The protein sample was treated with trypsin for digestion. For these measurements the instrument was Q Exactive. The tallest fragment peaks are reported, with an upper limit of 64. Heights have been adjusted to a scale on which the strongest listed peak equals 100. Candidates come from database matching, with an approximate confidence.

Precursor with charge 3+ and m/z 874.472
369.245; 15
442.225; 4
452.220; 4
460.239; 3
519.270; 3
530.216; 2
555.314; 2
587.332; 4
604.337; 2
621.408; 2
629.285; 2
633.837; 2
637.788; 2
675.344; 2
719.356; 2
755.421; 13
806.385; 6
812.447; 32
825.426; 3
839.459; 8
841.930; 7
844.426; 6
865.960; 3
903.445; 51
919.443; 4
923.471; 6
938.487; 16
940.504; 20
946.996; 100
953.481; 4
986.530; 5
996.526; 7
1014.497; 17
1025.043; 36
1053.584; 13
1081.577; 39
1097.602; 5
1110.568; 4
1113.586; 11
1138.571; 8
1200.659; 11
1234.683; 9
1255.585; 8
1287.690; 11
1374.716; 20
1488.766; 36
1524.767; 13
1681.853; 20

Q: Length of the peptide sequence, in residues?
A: 26 residues in total.

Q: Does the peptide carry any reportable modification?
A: No reportable modification.

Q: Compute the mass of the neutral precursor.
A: Taking the proton mass 1.00728 off the m/z and then multiplying by 3 gives 2620.394 Da.

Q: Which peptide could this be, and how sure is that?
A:
- ASTSLLGVPLGHNSSFLQGPAFAPPR, probability 0.99

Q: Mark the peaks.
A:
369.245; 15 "?"
442.225; 4 "b5-H2O"
452.220; 4 "?"
460.239; 3 "b5"
519.270; 3 "int PLGHN"
530.216; 2 "?"
555.314; 2 "b6-H2O"
587.332; 4 "y5"
604.337; 2 "?"
621.408; 2 "?"
629.285; 2 "?"
633.837; 2 "?"
637.788; 2 "?"
675.344; 2 "?"
719.356; 2 "?"
755.421; 13 "y7"
806.385; 6 "?"
812.447; 32 "y8"
825.426; 3 "?"
839.459; 8 "?"
841.930; 7 "y16^2"
844.426; 6 "?"
865.960; 3 "?"
903.445; 51 "?"
919.443; 4 "?"
923.471; 6 "y9-NH3"
938.487; 16 "y18-NH3^2"
940.504; 20 "y9"
946.996; 100 "y18^2"
953.481; 4 "?"
986.530; 5 "?"
996.526; 7 "y19^2"
1014.497; 17 "?"
1025.043; 36 "y20^2"
1053.584; 13 "y10"
1081.577; 39 "y21^2"
1097.602; 5 "?"
1110.568; 4 "?"
1113.586; 11 "?"
1138.571; 8 "?"
1200.659; 11 "y11"
1234.683; 9 "?"
1255.585; 8 "?"
1287.690; 11 "y12"
1374.716; 20 "y13"
1488.766; 36 "y14"
1524.767; 13 "?"
1681.853; 20 "?"

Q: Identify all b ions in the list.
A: b5.

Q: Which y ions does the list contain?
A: y5, y7, y8, y9, y10, y11, y12, y13, y14, y16, y18, y19, y20 and y21.

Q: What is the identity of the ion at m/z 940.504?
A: m/z 940.504 = y9; the last 9 residues (QGPAFAPPR), charge 1+.